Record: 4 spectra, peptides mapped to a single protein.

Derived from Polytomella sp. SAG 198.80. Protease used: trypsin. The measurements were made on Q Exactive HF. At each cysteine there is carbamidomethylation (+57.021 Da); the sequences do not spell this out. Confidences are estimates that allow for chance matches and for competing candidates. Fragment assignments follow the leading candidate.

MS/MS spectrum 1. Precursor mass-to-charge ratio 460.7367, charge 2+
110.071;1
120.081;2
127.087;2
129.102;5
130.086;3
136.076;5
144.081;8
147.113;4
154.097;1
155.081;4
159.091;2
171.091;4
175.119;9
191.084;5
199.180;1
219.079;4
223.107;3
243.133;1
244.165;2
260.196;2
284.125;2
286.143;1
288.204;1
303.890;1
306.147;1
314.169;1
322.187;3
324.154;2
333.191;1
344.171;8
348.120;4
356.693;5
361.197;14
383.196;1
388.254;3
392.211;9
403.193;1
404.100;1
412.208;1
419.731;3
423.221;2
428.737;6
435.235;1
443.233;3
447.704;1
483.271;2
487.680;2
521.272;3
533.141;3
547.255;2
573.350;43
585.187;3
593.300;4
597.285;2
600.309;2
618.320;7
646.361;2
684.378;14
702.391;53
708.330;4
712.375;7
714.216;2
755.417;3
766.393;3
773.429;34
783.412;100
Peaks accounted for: 155.081 [b2-CH4SO+], 159.091 [Imm-W], 175.119 [y1+], 191.084 [a2+], 219.079 [b2+], 243.133 [EL internal], 284.125 [b3-CH4SO+], 314.169 [AEL internal], 344.171 [y2-NH3+], 348.120 [b3+], 361.197 [y2+], 428.737 [precursor-CH4SO++], 573.350 [y4+], 684.378 [y5-H2O+], 702.391 [y5+], 755.417 [y6-H2O+], 773.429 [y6+]
Plausible peptides: {"M(+15.99)AELVWR": "99%"}

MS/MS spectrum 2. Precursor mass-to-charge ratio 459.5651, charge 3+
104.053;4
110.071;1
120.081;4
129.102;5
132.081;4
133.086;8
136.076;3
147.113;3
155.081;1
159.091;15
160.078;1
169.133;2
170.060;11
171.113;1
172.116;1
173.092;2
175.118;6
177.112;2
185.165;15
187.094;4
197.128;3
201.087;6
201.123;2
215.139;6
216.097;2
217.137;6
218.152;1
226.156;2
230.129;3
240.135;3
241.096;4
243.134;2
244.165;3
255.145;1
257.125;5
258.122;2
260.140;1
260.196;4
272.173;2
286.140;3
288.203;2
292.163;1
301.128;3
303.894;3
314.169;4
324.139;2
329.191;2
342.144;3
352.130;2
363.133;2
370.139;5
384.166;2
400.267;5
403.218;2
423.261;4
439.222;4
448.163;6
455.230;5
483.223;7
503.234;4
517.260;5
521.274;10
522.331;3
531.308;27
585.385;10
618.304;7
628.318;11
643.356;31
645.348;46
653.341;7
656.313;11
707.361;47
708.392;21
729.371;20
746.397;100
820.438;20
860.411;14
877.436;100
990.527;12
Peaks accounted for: 104.053 [Imm-M], 129.102 [y1-H2O+], 147.113 [y1+], 159.091 [Imm-W], 173.092 [AE-CO internal], 201.087 [AE internal], 215.139 [EI-CO internal], 216.097 [TN internal], 226.156 [y2-H2O+], 230.129 [a2+], 243.134 [EI internal], 244.165 [y2+], 258.122 [b2+], 314.169 [AEI internal], 400.267 [y3+], 439.222 [y7++], 531.308 [y4+], 628.318 [y5-NH3+], 645.348 [y5+], 729.371 [y6-NH3+], 746.397 [y6+], 860.411 [y7-NH3+], 877.436 [y7+], 990.527 [y8+]
Plausible peptides: {"WAEIMTNMRPK": "99%"}

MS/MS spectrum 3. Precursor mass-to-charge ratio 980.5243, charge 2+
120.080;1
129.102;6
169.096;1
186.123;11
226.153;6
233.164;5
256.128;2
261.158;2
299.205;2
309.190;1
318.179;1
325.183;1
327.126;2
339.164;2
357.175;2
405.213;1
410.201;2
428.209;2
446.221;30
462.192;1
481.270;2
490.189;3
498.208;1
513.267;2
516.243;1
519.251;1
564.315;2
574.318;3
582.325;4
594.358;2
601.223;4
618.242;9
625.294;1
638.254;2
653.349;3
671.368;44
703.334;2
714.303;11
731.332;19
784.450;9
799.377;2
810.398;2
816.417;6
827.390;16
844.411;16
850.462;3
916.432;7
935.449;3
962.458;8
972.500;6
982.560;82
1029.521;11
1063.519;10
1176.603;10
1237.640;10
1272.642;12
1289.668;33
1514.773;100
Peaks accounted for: 120.080 [Imm-F], 169.096 [PA internal], 186.123 [GK internal], 226.153 [KP internal], 233.164 [a2+], 256.128 [PAS internal], 261.158 [b2+], 299.205 [LGK internal], 318.179 [b3+], 327.126 [PDN internal], 357.175 [PAST internal], 405.213 [YQL internal], 428.209 [y5-H2O+], 446.221 [y5+], 481.270 [PKPAS internal], 490.189 [PDNY internal], 519.251 [NYQL internal], 574.318 [y6+], 582.325 [PKPAST internal], 653.349 [y7-H2O+], 671.368 [y7+], 731.332 [PDNYQL internal], 784.450 [y8+], 850.462 [y16++], 935.449 [b8+], 1063.519 [b9+], 1176.603 [b10+], 1272.642 [b11-NH3+], 1289.668 [b11+], 1514.773 [y14+]
Plausible peptides: {"FLGKPDNYQLLPKPASTA": "99%"}

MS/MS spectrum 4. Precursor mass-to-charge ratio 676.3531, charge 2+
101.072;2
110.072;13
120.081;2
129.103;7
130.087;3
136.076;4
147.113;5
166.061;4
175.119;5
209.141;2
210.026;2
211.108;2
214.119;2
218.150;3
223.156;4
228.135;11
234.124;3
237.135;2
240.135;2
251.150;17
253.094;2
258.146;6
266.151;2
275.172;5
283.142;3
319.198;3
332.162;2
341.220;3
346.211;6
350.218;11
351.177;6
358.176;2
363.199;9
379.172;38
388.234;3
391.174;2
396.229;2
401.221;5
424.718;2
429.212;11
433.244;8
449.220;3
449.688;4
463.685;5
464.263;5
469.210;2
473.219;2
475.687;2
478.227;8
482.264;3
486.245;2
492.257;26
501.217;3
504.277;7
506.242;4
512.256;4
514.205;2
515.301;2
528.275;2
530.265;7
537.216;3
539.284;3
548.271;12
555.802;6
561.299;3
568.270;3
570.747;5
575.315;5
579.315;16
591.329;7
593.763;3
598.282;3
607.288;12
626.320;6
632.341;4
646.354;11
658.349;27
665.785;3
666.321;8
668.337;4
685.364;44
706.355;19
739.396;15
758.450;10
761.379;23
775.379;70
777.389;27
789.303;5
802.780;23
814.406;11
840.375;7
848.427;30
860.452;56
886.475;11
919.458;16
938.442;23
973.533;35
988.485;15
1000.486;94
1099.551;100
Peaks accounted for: 101.072 [Imm-Q], 110.072 [Imm-H], 129.103 [y1-H2O+], 130.087 [y1-NH3+], 147.113 [y1+], 214.119 [a2+], 258.146 [y2-NH3+], 275.172 [y2+], 346.211 [y3+], 350.218 [HIV internal], 351.177 [a3+], 379.172 [b3+], 424.718 [b8++], 433.244 [y4+], 464.263 [a4+], 492.257 [b4+], 504.277 [y5+], 530.265 [b11-H2O++], 555.802 [y11++], 575.315 [y6+], 591.329 [b5+], 646.354 [y7+], 706.355 [b6+], 761.379 [y8+], 777.389 [b7+], 848.427 [b8+], 860.452 [y9+], 919.458 [b9+], 973.533 [y10+], 988.485 [b10-H2O+]
Plausible peptides: {"(+42.01)-AQHIVDAAASAQK": "99%"}

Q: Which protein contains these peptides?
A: FAD-binding domain-containing protein (PPAR00522_LOCUS5801, A0A7S0UUD0, Polytomella parva).

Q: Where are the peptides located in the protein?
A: AQHIVDAAASAQK (2-14), MAELVWR (417-423), WAEIMTNMRPK (446-456), FLGKPDNYQLLPKPASTA (481-498).

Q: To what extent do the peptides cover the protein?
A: 49 of the 498 residues, or 10%.